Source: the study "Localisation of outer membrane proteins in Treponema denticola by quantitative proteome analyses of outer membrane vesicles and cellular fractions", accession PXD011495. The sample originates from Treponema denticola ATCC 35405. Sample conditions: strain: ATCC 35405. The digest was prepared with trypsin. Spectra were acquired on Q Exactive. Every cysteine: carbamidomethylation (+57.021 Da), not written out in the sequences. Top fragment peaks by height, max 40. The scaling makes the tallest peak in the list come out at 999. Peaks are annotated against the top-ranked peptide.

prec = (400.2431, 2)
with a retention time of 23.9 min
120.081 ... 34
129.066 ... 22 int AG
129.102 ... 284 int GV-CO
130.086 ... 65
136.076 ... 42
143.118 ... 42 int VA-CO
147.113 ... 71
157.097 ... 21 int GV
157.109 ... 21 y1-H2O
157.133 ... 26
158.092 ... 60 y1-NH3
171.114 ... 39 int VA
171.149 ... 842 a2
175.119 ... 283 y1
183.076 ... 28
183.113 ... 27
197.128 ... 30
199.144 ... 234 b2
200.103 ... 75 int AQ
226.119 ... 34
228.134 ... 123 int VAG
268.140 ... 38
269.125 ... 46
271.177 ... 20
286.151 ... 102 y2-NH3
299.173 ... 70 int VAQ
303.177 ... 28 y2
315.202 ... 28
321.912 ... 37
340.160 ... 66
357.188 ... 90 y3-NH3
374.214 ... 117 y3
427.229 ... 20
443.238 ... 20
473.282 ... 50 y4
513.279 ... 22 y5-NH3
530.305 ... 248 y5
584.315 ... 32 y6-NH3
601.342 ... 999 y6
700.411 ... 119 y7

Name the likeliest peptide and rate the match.
VVAGVAQR, high, 99%

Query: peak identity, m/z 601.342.
The m/z 601.342 peak is y6, meaning the last 6 residues (AGVAQR), charge 1+.

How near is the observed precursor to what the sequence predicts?
Theoretical m/z 400.2429; mass error +0.6 ppm.

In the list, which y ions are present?
y1, y2, y3, y4, y5, y6 and y7.